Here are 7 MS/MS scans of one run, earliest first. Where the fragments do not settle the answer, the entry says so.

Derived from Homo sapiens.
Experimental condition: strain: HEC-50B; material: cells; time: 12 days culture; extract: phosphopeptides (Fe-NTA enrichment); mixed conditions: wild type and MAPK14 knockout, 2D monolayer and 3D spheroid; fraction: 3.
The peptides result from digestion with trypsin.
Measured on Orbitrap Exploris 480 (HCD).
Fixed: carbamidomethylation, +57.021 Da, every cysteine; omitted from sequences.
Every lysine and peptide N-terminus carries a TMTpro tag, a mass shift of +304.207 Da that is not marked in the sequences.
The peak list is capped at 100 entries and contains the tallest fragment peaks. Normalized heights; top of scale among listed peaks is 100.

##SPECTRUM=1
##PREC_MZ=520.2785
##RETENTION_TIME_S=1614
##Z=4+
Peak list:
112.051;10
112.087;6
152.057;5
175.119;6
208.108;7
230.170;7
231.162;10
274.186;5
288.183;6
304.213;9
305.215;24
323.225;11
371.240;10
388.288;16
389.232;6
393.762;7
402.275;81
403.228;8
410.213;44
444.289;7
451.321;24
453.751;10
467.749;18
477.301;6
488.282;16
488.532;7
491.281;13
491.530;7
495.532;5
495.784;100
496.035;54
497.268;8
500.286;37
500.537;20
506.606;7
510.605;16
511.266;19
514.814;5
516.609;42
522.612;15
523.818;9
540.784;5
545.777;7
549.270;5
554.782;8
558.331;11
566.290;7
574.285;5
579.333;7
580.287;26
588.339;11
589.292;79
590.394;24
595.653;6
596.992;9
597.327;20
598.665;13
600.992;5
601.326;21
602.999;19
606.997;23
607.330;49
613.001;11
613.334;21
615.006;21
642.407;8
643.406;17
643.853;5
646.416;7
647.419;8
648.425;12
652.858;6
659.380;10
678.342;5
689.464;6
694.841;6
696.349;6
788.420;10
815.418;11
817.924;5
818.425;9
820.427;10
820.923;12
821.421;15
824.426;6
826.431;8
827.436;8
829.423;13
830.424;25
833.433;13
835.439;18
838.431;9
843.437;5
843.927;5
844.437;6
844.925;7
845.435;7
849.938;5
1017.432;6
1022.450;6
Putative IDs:
1) RNTEESSS[Phospho]PVRK (moderate, 80%)
2) RNTEESS[Phospho]SPVRK (very weak, 15%)
Too few site-determining ions to place the modification firmly.
Peak identities (first sequence): 112.087 [imm R-NH3], 231.162 [b1^2], 288.183 [b2^2], 304.213 [y2^2], 305.215 [tag ion], 393.762 [y4-NH3^2], 402.275 [y4^2], 403.228 [b4^2], 451.321 [y1], 467.749 [b5^2], 495.784 [precursor-H3PO4^4], 496.035 [precursor-H3PO4^4+i], 511.266 [b6^2], 523.818 [y7-H3PO4^2], 545.777 [b7-H2O^2], 554.782 [b7^2], 558.331 [b2-NH3], 588.339 [y8-H3PO4^2], 589.292 [b8-H3PO4^2], 590.394 [y2-NH3], 652.858 [y9-H3PO4^2], 659.380 [b3-NH3], 689.464 [y3-NH3], 788.420 [b4-NH3]

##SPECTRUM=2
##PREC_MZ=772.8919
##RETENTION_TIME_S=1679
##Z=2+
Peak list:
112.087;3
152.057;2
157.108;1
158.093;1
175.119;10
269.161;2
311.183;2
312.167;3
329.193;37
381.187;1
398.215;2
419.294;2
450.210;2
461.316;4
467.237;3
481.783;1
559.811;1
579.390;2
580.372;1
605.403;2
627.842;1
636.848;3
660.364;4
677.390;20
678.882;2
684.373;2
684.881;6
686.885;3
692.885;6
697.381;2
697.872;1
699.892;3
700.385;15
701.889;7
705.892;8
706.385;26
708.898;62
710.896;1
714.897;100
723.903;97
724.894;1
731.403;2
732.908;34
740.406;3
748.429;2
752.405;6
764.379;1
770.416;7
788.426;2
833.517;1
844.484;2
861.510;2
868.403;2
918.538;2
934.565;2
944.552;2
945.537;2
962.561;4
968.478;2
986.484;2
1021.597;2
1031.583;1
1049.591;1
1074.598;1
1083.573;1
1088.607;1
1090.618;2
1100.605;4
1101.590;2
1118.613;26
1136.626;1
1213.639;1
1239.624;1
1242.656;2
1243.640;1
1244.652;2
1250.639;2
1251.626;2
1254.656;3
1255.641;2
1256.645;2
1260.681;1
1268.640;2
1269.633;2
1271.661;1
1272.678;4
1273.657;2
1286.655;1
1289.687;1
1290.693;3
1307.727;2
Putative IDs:
1) RTDALTSS[Phospho]PGR (very strong, 99%)
Peak identities: 112.087 [imm R-NH3], 157.108 [y1-H2O], 158.093 [y1-NH3], 175.119 [y1], 311.183 [y3-H2O], 312.167 [y3-NH3], 329.193 [y3], 398.215 [y4-H3PO4], 461.316 [b1], 481.783 [b6^2], 559.811 [b8-H3PO4^2], 636.848 [b10-H3PO4^2], 660.364 [b3-NH3], 677.390 [b3], 723.903 [precursor-H3PO4^2], 731.403 [b4-NH3], 748.429 [b4], 764.379 [precursor-NH3^2], 770.416 [y8-H3PO4], 833.517 [a5], 844.484 [b5-NH3], 861.510 [b5], 934.565 [a6], 944.552 [b6-H2O], 945.537 [b6-NH3], 962.561 [b6], 986.484 [y10-H3PO4], 1021.597 [a7], 1031.583 [b7-H2O], 1049.591 [b7], 1118.613 [b8-H3PO4], 1272.678 [b10-H3PO4]

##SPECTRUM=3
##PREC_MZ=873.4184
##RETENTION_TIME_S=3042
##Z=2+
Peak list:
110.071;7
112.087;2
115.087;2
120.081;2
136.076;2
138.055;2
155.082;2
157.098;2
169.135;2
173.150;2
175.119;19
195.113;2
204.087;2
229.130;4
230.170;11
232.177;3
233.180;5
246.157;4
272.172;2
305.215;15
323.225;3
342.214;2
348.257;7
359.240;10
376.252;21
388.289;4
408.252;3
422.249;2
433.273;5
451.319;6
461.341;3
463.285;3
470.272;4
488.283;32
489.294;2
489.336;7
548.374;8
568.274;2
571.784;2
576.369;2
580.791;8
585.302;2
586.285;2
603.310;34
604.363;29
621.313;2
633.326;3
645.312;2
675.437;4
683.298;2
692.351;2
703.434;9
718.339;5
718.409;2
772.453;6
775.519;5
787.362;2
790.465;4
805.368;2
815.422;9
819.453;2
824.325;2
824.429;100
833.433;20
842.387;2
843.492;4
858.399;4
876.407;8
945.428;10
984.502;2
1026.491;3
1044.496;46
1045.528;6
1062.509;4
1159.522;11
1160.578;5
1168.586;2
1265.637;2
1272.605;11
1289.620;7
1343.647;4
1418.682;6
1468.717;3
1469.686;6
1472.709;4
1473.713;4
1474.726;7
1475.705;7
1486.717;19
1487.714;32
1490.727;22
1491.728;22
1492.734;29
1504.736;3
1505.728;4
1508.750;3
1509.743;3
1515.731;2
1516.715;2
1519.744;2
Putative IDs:
1) ALDVS[Phospho]ASDDEIAR (strong, 95%)
Peak identities: 112.087 [imm R-NH3], 175.119 [y1], 229.130 [y2-NH3], 246.157 [y2], 305.215 [tag ion], 342.214 [y3-NH3], 348.257 [a1], 359.240 [y3], 376.252 [b1], 461.341 [a2], 470.272 [y4-H2O], 488.283 [y4], 489.336 [b2], 576.369 [a3], 585.302 [y5-H2O], 586.285 [y5-NH3], 603.310 [y5], 604.363 [b3], 675.437 [a4], 703.434 [b4], 718.339 [y6], 772.453 [b5-H3PO4], 787.362 [y7-H2O], 805.368 [y7], 824.429 [precursor-H3PO4^2], 843.492 [b6-H3PO4], 858.399 [y8-H2O], 876.407 [y8], 945.428 [y9-H3PO4], 1044.496 [y10-H3PO4], 1159.522 [y11-H3PO4], 1160.578 [b9-H3PO4], 1272.605 [y12-H3PO4], 1289.620 [b10-H3PO4]

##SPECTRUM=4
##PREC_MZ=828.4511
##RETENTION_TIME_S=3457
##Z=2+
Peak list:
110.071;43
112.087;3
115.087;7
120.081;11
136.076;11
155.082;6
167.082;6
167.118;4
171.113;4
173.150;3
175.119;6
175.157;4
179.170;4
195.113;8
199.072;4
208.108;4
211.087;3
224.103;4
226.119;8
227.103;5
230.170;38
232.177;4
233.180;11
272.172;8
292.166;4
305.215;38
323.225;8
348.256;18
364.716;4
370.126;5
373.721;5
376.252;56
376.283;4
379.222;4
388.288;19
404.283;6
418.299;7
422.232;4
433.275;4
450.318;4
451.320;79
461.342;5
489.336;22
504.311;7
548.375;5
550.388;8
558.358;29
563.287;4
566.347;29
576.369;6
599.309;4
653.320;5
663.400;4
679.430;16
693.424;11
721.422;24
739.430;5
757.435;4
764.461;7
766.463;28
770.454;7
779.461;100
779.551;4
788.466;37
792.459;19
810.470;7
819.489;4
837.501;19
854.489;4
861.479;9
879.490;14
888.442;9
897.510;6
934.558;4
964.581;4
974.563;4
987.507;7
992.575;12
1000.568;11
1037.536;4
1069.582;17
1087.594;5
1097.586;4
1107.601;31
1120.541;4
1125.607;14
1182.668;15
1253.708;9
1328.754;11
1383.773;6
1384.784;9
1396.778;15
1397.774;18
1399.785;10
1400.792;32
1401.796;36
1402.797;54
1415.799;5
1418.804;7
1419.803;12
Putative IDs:
1) ALS[Phospho]YASLDK (very strong, 99%)
Peak identities: 136.076 [imm Y], 305.215 [tag ion], 348.256 [a1], 376.252 [b1], 451.320 [y1], 461.342 [a2], 489.336 [b2], 558.358 [b3-H3PO4], 566.347 [y2], 679.430 [y3], 721.422 [b4-H3PO4], 766.463 [y4], 779.461 [precursor-H3PO4^2], 792.459 [b5-H3PO4], 819.489 [y5-H2O], 837.501 [y5], 879.490 [b6-H3PO4], 992.575 [b7-H3PO4], 1000.568 [y6], 1069.582 [y7-H3PO4], 1107.601 [b8-H3PO4], 1182.668 [y8-H3PO4]

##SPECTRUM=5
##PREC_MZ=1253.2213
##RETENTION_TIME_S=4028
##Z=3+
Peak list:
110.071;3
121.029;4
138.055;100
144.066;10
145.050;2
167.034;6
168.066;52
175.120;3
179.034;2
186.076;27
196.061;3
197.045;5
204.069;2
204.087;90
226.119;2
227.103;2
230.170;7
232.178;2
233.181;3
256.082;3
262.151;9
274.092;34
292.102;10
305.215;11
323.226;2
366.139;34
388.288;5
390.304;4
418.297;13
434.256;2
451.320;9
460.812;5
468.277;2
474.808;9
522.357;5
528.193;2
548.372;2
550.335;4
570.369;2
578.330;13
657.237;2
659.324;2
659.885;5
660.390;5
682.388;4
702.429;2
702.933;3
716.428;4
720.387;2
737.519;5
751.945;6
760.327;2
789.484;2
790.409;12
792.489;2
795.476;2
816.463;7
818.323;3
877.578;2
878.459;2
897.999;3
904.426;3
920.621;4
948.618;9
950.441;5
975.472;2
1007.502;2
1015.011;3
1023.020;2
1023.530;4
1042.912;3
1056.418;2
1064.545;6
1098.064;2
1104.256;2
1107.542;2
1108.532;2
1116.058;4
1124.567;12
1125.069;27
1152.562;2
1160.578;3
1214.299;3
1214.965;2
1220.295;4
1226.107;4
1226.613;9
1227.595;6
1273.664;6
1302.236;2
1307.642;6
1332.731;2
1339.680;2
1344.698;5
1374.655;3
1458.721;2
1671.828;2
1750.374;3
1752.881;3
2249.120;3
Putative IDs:
1) EGTQASEGYFS[Phospho]QSQEEEFAQSEELCAK (weak, 40%)
2) EGTQASEGYFSQS[Phospho]QEEEFAQSEELCAK (very weak, 30%)
3) EGTQASEGYFSQSQEEEFAQS[Phospho]EELCAK (very weak, 20%)
Too few site-determining ions to place the modification firmly.
Peak identities (first sequence): 305.215 [tag ion], 434.256 [b1], 451.320 [y1], 522.357 [y2], 682.388 [y3], 720.387 [b4], 795.476 [y4], 878.459 [b6], 1007.502 [b7], 1227.595 [b9], 1339.680 [y9], 1374.655 [b10]

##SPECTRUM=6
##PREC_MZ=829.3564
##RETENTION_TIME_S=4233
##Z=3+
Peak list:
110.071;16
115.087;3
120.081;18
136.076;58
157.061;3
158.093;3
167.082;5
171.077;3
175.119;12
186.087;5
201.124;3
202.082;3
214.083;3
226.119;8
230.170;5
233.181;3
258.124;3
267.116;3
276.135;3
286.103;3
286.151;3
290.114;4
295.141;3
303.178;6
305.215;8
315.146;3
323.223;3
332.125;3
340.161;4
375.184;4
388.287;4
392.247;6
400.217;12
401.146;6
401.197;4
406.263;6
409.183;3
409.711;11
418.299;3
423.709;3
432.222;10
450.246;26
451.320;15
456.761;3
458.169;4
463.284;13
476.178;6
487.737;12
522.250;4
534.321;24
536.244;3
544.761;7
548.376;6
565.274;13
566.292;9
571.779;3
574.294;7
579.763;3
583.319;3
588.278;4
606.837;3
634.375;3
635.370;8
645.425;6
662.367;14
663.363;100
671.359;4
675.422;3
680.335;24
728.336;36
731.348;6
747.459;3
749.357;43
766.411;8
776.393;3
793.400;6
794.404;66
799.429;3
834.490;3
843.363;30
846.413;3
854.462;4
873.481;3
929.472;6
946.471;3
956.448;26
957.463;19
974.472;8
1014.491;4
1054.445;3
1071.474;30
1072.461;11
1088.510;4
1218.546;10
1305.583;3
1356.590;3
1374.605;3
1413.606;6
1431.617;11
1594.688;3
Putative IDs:
1) SAAEMYGS[Phospho]SFDLDYDFQR (moderate, 75%)
2) SAAEMYGSS[Phospho]FDLDYDFQR (very weak, 20%)
Too few site-determining ions to place the modification firmly.
Peak identities (first sequence): 120.081 [imm F], 136.076 [imm Y], 158.093 [y1-NH3], 175.119 [y1], 276.135 [internal-FQ], 286.151 [y2-NH3], 303.178 [y2], 305.215 [tag ion], 392.247 [b1], 450.246 [y3], 463.284 [b2], 534.321 [b3], 536.244 [y8^2], 565.274 [y4], 635.370 [a4], 663.363 [b4], 728.336 [y5], 766.411 [a5], 776.393 [b5-H2O], 794.404 [b5], 843.363 [y6], 929.472 [a6], 956.448 [y7], 957.463 [b6], 1014.491 [b7], 1054.445 [y8-NH3], 1071.474 [y8], 1218.546 [y9], 1305.583 [y10], 1374.605 [y11-H3PO4], 1431.617 [y12-H3PO4], 1594.688 [y13-H3PO4]

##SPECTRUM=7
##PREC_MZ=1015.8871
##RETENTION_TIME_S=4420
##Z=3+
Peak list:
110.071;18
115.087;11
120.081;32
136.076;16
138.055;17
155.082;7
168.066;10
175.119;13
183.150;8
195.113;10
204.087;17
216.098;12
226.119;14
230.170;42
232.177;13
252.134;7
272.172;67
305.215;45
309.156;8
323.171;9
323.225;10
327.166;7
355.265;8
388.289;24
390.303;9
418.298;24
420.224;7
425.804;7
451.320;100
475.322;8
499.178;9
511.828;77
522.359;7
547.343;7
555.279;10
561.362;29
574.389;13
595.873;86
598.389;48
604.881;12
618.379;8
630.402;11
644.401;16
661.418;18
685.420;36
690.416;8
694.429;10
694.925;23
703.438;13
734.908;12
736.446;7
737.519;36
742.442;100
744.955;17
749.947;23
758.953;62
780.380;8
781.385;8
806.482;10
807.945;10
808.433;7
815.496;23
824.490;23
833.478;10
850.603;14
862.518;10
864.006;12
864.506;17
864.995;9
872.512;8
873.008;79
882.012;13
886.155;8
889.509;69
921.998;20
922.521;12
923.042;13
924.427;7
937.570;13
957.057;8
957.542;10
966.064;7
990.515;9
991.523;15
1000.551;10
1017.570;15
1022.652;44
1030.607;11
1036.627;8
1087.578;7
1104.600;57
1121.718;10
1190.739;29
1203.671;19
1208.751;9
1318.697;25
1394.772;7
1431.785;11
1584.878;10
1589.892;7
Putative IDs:
1) KLGDVS[Phospho]PTQIDVSQFGSFK (strong, 95%)
Peak identities: 120.081 [imm F], 216.098 [internal-SQ], 305.215 [tag ion], 309.156 [internal-PTQ-H2O], 327.166 [internal-PTQ], 425.804 [b2^2], 451.320 [y1], 511.828 [b4^2], 555.279 [internal-PTQID], 561.362 [b5^2], 595.873 [b6-H3PO4^2], 598.389 [y2], 644.401 [b7-H3PO4^2], 685.420 [y3], 694.925 [b8-H3PO4^2], 734.908 [b8-H2O^2], 737.519 [b1], 742.442 [y4], 758.953 [b9-H3PO4^2], 807.945 [b9^2], 815.496 [b10-H3PO4^2], 850.603 [b2], 873.008 [b11-H3PO4^2], 889.509 [y5], 921.998 [b11^2], 966.064 [b13-H3PO4^2], 1000.551 [y6-NH3], 1017.570 [y6], 1022.652 [b4], 1087.578 [y7-NH3], 1104.600 [y7], 1121.718 [b5], 1190.739 [b6-H3PO4], 1203.671 [y8], 1318.697 [y9], 1431.785 [y10]